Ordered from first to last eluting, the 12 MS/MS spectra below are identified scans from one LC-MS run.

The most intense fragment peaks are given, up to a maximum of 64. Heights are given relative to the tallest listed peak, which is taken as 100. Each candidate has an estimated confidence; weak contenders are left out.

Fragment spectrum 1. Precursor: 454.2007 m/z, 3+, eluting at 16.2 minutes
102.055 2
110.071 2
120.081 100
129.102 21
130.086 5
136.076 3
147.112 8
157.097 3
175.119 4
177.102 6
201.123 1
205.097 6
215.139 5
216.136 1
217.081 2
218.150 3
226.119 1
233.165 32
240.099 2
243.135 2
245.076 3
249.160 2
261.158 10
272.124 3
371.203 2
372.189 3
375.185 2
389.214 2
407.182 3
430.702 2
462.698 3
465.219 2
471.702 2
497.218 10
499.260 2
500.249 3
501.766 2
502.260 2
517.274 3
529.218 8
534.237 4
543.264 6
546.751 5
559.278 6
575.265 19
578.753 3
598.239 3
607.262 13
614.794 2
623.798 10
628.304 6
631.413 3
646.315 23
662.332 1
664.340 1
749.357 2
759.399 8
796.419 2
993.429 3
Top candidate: FGVDESKM[Oxidation]M[Oxidation]ER (0.99)
Modified residues: oxidation on M8 and oxidation on M9; Bonds covered: 6 of 10; Stretches of unproven order: V3-D4, S6-M9
Peak assignments:
E immonium 102.055
F immonium 120.081
y1 175.119
a2 177.102
b2 205.097
internal-GVD 272.124
y6-CH4SO²⁺ 375.185
y6²⁺ 407.182
y7-H2O²⁺ 462.698
y7²⁺ 471.702
b9²⁺ 529.218
y9-CH4SO²⁺ 546.751
y10-CH4SO²⁺ 575.265
y9²⁺ 578.753
y10²⁺ 607.262
y5-CH4SO 662.332
y6-CH4SO 749.357
y8-CH4SO 993.429
Probably mixed in: FLEQQNK/2 at m/z 453.74, with y1 147.112, b2 261.158, y3 389.214, y4 517.274, b5 646.315, y6 759.399

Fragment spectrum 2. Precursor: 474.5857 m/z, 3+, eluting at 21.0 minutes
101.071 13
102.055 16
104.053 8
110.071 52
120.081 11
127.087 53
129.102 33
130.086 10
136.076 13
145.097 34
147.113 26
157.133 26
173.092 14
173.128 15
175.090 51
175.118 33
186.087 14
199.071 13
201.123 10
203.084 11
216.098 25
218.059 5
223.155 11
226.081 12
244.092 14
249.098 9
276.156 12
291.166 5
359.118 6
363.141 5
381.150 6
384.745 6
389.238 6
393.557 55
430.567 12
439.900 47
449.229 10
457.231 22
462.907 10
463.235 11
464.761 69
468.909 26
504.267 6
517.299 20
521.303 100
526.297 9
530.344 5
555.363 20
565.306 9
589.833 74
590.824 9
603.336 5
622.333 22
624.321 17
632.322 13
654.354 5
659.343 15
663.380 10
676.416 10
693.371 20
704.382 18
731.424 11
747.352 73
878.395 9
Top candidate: NEHIC[Carbamidomethyl]GRPLGLR (0.99)
Modified residues: carbamidomethylation on C5; Bonds covered: 7 of 11; Stretches of unproven order: G6-R7, P8-L11
Peak assignments:
E immonium 102.055
H immonium 110.071
y1 175.118
a2 216.098
b2-H2O 226.081
b2 244.092
b3-H2O 363.141
b3 381.150
y7²⁺ 384.745
y10³⁺ 393.557
y8²⁺ 464.761
precursor-NH3³⁺ 468.909
y9²⁺ 521.303
y5 555.363
y10²⁺ 589.833
b11²⁺ 624.321
y11²⁺ 654.354

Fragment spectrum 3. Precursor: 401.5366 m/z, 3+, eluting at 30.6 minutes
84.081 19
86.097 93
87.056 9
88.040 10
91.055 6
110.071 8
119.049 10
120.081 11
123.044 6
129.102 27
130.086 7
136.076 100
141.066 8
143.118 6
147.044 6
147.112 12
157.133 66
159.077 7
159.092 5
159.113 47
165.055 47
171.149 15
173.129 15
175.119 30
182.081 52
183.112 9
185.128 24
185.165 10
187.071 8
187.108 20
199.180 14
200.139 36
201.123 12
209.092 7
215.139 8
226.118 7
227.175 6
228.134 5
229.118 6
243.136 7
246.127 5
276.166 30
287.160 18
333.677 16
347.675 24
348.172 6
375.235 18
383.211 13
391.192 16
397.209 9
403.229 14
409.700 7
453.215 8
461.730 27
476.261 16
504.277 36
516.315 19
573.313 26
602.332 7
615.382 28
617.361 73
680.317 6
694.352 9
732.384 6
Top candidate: NKQWHVEVY (0.98)
Modified residues: none; Bonds covered: 4 of 8; Stretches of unproven order: N1-H5
Peak assignments:
K-NH3 immonium 84.081
a1 87.056
H immonium 110.071
Y immonium 136.076
W immonium 159.092
y1 182.081
b2-NH3 226.118
b5²⁺ 347.675
b6²⁺ 397.209
b7-NH3²⁺ 453.215
b7²⁺ 461.730

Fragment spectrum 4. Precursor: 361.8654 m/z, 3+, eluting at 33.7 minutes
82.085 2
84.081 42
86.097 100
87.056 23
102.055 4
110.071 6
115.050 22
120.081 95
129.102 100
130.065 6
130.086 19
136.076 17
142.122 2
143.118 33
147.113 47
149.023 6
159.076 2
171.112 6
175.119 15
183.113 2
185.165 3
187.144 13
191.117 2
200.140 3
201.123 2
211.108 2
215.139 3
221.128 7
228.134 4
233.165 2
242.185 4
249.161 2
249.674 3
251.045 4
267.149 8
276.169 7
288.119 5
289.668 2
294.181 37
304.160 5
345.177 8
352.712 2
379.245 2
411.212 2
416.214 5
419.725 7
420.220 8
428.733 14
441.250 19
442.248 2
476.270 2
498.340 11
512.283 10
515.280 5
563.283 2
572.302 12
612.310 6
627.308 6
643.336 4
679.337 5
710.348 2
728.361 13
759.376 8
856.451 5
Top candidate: GGIKTDAFFK (0.99)
Modified residues: none; Bonds covered: 8 of 9; Stretches of unproven order: none
Peak assignments:
K-NH3 immonium 84.081
L/I immonium 86.097
a2 87.056
b2 115.050
F immonium 120.081
y1-H2O 129.102
y1-NH3 130.086
internal-GI-CO 143.118
y1 147.113
internal-GI 171.112
a3 200.140
y3²⁺ 221.128
b3 228.134
internal-IK 242.185
y2-H2O 276.169
internal-TDA 288.119
y2 294.181
internal-KTD 345.177
internal-KTDA 416.214
y7-H2O²⁺ 419.725
y7-NH3²⁺ 420.220
y7²⁺ 428.733
y3 441.250
y8-H2O²⁺ 476.270
y4 512.283
b6 572.302
y5 627.308
b7 643.336
y6-H2O 710.348
y6 728.361
y7 856.451

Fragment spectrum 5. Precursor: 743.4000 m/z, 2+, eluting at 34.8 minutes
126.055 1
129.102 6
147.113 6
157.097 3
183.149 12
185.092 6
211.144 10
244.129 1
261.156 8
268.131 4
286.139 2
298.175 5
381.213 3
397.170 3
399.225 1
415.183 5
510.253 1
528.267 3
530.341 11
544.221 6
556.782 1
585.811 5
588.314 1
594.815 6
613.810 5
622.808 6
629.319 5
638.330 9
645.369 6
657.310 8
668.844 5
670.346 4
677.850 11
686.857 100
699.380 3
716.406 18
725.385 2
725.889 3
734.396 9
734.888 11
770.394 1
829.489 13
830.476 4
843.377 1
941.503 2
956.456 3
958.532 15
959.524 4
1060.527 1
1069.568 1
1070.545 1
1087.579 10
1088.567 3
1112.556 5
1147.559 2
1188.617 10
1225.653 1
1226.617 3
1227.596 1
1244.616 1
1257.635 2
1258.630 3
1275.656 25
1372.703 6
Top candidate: IPSTEEIADRINK (0.99)
Modified residues: none; Bonds covered: 12 of 12; Stretches of unproven order: none
Peak assignments:
y1-H2O 129.102
y1 147.113
internal-PS-CO 157.097
a2 183.149
internal-PS 185.092
b2 211.144
y2-NH3 244.129
y2 261.156
internal-PST-H2O 268.131
internal-PST 286.139
b3 298.175
b4-H2O 381.213
b4 399.225
internal-PSTE 415.183
b5-H2O 510.253
b5 528.267
y4 530.341
internal-PSTEE 544.221
b10²⁺ 556.782
y10-H2O²⁺ 585.811
y10²⁺ 594.815
y11-H2O²⁺ 629.319
y11²⁺ 638.330
y5 645.369
b6 657.310
b12²⁺ 670.346
y12-H2O²⁺ 677.850
y12²⁺ 686.857
y6-NH3 699.380
y6 716.406
precursor-H2O²⁺ 734.396
precursor-NH3²⁺ 734.888
b7 770.394
y7 829.489
y8-NH3 941.503
b9 956.456
y8 958.532
y9-H2O 1069.568
y9-NH3 1070.545
y9 1087.579
b10 1112.556
y10 1188.617
b11 1225.653
y11-H2O 1257.635
y11-NH3 1258.630
y11 1275.656
y12 1372.703

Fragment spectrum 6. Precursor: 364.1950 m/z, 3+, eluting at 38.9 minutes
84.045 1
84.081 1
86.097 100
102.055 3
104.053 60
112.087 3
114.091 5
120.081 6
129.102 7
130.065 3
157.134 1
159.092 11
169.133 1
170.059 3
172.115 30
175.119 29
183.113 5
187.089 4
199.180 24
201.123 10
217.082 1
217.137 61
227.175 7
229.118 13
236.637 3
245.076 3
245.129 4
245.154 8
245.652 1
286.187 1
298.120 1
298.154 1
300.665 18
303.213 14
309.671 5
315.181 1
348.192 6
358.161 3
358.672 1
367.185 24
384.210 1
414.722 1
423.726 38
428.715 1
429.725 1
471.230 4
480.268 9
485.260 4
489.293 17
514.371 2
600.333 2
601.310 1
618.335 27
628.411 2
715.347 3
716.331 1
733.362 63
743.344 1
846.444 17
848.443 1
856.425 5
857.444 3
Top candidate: MILDEWKR (0.99)
Modified residues: none; Bonds covered: 7 of 7; Stretches of unproven order: none
Peak assignments:
E-H2O immonium 84.045
K-NH3 immonium 84.081
L/I immonium 86.097
E immonium 102.055
M immonium 104.053
R-NH3 immonium 112.087
W immonium 159.092
y1 175.119
internal-IL-CO 199.180
internal-LD-CO 201.123
internal-DE-CO 217.082
a2 217.137
internal-IL 227.175
internal-LD 229.118
y3-NH3²⁺ 236.637
internal-DE 245.076
b2 245.129
y2-NH3 286.187
y4-H2O²⁺ 300.665
y2 303.213
y4²⁺ 309.671
internal-WK 315.181
internal-LDE 358.161
y5-NH3²⁺ 358.672
y5²⁺ 367.185
y6-H2O²⁺ 414.722
y6²⁺ 423.726
y7²⁺ 480.268
y3 489.293
y4-NH3 601.310
y4 618.335
y5-H2O 715.347
y5-NH3 716.331
y5 733.362
y6 846.444

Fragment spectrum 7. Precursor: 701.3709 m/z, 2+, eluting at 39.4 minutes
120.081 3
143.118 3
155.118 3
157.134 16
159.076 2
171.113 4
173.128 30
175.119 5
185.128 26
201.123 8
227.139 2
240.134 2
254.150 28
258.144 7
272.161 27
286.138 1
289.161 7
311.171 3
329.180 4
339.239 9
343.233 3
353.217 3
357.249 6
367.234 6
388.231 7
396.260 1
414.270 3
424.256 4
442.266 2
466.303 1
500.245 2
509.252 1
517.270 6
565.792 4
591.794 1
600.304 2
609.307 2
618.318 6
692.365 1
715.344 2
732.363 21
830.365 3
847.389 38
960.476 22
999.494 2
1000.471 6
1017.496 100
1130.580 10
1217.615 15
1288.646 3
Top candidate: LASIGLDNTEVNR (0.99)
Modified residues: none; Bonds covered: 12 of 12; Stretches of unproven order: none
Peak assignments:
internal-IG-CO 143.118
a2 157.134
internal-AS 159.076
internal-IG 171.113
internal-SI-CO 173.128
y1 175.119
b2 185.128
internal-SI 201.123
internal-SIG-H2O 240.134
b3-H2O 254.150
internal-SIG 258.144
b3 272.161
internal-GLD 286.138
y2 289.161
internal-ASIG 329.180
b4-H2O 367.234
y3 388.231
a5 414.270
b5-H2O 424.256
b5 442.266
y4-NH3 500.245
y9²⁺ 509.252
y4 517.270
y10²⁺ 565.792
y11²⁺ 609.307
y5 618.318
precursor-H2O²⁺ 692.365
y6 732.363
y7-NH3 830.365
y7 847.389
y8 960.476
y9-H2O 999.494
y9-NH3 1000.471
y9 1017.496
y10 1130.580
y11 1217.615
y12 1288.646

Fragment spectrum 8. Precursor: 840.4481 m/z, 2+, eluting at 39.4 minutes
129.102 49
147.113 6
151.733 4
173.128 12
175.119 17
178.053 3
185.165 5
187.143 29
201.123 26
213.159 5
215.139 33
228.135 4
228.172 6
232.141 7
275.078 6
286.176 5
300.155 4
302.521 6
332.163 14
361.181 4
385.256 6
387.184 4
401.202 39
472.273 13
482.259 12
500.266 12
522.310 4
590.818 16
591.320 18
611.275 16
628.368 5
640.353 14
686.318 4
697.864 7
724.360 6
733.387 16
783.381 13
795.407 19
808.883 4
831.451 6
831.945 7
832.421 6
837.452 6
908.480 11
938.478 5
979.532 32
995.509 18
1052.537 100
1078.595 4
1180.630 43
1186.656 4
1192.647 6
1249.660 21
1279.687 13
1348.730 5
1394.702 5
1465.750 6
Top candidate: TLADVKGGTLISYEGR (0.99)
Modified residues: none; Bonds covered: 13 of 15; Stretches of unproven order: T1-L2, S12-Y13
Peak assignments:
y1 175.119
a2 187.143
b2 215.139
internal-VK 228.172
y2 232.141
b3 286.176
internal-LAD 300.155
y3 361.181
b4 401.202
a5 472.273
b5-H2O 482.259
b5 500.266
y11²⁺ 590.818
y11²⁺ 13C 591.320
y5 611.275
b6 628.368
y12²⁺ 640.353
y13²⁺ 697.864
y6 724.360
y14²⁺ 733.387
precursor-H2O²⁺ 831.451
precursor-NH3²⁺ 831.945
y7 837.452
y8 938.478
y9 995.509
y10 1052.537
y11 1180.630
y12 1279.687
y13 1394.702
y14 1465.750
Probably mixed in: TVMVGNVALGSEHPIR/2 at m/z 840.45, with b2 201.123, b3 332.163, y3 385.256, y4 522.310, y7 795.407, y9 979.532, y10 1078.595, y11 1192.647, y12 1249.660, y13 1348.730

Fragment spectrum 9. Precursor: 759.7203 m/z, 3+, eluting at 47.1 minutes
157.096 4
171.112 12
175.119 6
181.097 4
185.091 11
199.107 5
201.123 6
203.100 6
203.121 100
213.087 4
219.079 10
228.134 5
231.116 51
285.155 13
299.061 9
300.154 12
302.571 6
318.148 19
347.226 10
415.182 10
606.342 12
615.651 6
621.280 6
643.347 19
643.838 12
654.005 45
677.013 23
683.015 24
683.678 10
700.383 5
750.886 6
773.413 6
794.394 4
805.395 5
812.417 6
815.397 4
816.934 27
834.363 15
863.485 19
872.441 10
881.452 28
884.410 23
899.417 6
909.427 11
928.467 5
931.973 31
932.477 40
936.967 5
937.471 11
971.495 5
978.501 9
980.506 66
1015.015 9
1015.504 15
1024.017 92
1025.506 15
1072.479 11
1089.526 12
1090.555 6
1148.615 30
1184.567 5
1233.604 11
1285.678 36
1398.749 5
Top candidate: VMSPTESFIHGLDEKTSASLK (0.99)
Modified residues: none; Bonds covered: 14 of 20; Stretches of unproven order: G11-L12, E14-K15, T16-A18, S19-K21
Peak assignments:
internal-SP-CO 157.096
internal-GL 171.112
internal-PT-H2O 181.097
internal-SP 185.091
internal-PT 199.107
y4-NH3²⁺ 201.123
a2 203.121
internal-MS 219.079
b2 231.116
b3 318.148
y3 347.226
internal-SPTE 415.182
y6 606.342
y12²⁺ 643.347
y18³⁺ 654.005
y19³⁺ 683.015
y14²⁺ 773.413
y15²⁺ 816.934
y8 863.485
y16-H2O²⁺ 872.441
y16²⁺ 881.452
y17²⁺ 931.973
y17²⁺ 13C 932.477
y18-H2O²⁺ 971.495
y9 978.501
y18²⁺ 980.506
y19-H2O²⁺ 1015.015
y19-NH3²⁺ 1015.504
y19²⁺ 1024.017
y20²⁺ 1089.526
y11 1148.615
y12 1285.678
y13 1398.749

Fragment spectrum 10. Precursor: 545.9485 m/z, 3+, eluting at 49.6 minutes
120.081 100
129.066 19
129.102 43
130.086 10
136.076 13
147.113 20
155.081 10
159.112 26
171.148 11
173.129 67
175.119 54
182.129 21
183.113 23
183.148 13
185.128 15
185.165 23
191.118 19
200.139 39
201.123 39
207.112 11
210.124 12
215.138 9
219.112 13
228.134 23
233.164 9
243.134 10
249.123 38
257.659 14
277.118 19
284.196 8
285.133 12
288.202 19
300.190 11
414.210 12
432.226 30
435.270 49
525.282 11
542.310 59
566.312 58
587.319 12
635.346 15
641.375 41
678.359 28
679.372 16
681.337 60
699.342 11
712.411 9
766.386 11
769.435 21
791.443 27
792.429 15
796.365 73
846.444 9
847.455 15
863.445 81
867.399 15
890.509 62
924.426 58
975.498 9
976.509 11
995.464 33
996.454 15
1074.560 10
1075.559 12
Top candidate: KQWVVAGADDMFIR (0.99)
Modified residues: none; Bonds covered: 10 of 13; Stretches of unproven order: K1-V4
Peak assignments:
b2-H2O²⁺ 120.081
y1 175.119
internal-VAG 228.134
y2 288.202
internal-QWV 414.210
y3 435.270
b4-NH3 525.282
b4 542.310
y4 566.312
b5 641.375
y5 681.337
b6 712.411
b7 769.435
y6 796.365
y7 867.399
y8 924.426
y9 995.464

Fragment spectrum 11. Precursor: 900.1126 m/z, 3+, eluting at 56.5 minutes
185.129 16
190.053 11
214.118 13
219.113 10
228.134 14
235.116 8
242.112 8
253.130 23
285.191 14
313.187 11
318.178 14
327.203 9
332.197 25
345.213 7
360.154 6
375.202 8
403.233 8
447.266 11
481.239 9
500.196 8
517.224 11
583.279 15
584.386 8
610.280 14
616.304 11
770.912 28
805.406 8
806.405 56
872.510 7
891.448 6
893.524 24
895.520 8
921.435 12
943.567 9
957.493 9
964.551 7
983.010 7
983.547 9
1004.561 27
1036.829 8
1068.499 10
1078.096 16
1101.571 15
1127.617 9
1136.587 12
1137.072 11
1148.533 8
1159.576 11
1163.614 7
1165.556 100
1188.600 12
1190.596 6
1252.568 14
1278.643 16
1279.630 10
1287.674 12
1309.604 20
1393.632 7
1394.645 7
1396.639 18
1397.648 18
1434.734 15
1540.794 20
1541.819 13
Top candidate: TSDNVVYVASEVGVLPMDESKVTMK (0.90)
Modified residues: none; Bonds covered: 7 of 24; Stretches of unproven order: T1-V5, Y7-E11, G13-V14, M17-K25
Peak assignments:
internal-NVV 313.187
b5-NH3 500.196
b5 517.224
y10²⁺ 583.279
b6 616.304
y7-NH3 805.406
y9 1068.499
b11-NH3 1148.533
b11 1165.556
y11 1278.643
y13 1434.734
Probably mixed in: AIFASGSPFDPVQYDGK/2 at m/z 899.94, with b2 185.129, b3 332.197, b4 403.233, y5 610.280, y7 806.405, y8 921.435, y12 1309.604, y13 1396.639

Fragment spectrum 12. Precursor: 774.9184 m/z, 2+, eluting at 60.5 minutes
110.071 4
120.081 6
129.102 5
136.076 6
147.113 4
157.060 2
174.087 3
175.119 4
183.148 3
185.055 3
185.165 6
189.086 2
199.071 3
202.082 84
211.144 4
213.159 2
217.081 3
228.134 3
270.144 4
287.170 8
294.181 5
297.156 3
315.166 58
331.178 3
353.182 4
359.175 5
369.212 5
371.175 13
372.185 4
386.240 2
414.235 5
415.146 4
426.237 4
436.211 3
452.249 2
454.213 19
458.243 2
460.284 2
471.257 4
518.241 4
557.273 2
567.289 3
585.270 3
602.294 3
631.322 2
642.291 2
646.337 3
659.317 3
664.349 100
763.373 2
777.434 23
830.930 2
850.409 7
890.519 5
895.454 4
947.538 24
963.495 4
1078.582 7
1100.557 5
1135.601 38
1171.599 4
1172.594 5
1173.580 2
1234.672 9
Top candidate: SNLVGMGIIPLC[Carbamidomethyl]FK (0.99)
Modified residues: carbamidomethylation on C12; Bonds covered: 11 of 13; Stretches of unproven order: S1-N2, P10-L11
Peak assignments:
F immonium 120.081
y1-H2O 129.102
y1 147.113
a2 174.087
internal-IP-CO 183.148
b2-NH3 185.055
internal-LV-CO 185.165
b2 202.082
internal-IP 211.144
internal-LV 213.159
internal-NL 228.134
a3 287.170
y2 294.181
b3-H2O 297.156
b3 315.166
internal-GMGI 359.175
internal-PLC[Carbamidomethyl] 371.175
a4 386.240
b4 414.235
y3 454.213
b5 471.257
internal-PLC[Carbamidomethyl]F 518.241
b6-NH3 585.270
b6 602.294
a7 631.322
b7-NH3 642.291
b7 659.317
y5 664.349
y6 777.434
y7 890.519
y8 947.538
y9 1078.582
y10 1135.601
y11 1234.672

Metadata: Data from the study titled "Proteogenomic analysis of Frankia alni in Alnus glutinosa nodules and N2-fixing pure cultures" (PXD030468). Pellets lysed in LDS buffer with bead-beating, short SDS-PAGE, single-band in-gel reduction, iodoacetamide alkylation and trypsin digestion. NanoLC C18 60 min gradient on a Q Exactive HF, Top20 data-dependent acquisition, spectral counting. Proteins were digested with trypsin. The spectra were recorded on Q Exactive HF.